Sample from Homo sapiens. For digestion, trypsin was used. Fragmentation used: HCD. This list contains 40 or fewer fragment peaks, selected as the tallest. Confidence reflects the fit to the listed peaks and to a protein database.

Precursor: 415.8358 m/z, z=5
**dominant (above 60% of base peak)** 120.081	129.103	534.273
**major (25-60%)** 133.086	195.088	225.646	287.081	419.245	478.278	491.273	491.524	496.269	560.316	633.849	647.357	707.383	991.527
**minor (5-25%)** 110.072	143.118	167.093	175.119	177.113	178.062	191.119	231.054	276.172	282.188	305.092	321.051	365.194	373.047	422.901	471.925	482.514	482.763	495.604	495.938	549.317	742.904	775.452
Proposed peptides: {"LGHGLLAFFKSEKLDMIR": "99%"}
Modified residues: none
Chemical formula: C96H155N25O24S
Calculated monoisotopic mass: 2074.1398 Da
Protein match: Calpain-5 (CAPN5, O15484)
Residues: 264-281
Organism: Homo sapiens
Order taken from the database: L1-G4, S11-E12, M16-I17
Marked peaks: 110.072 = H immonium; 120.081 = F immonium; 143.118 = a2; 167.093 = internal-GH-CO; 175.119 = y1; 195.088 = internal-GH; 276.172 = internal-FK; 365.194 = b4; 419.245 = y3; 422.901 = y10+++; 471.925 = y11+++; 478.278 = b5; 495.604 = y12+++; 495.938 = y12+++ iso1; 496.269 = y8++; 534.273 = y4; 560.316 = y9++; 633.849 = y10++; 647.357 = y5; 707.383 = y11++; 742.904 = y12++; 775.452 = y6; 991.527 = y8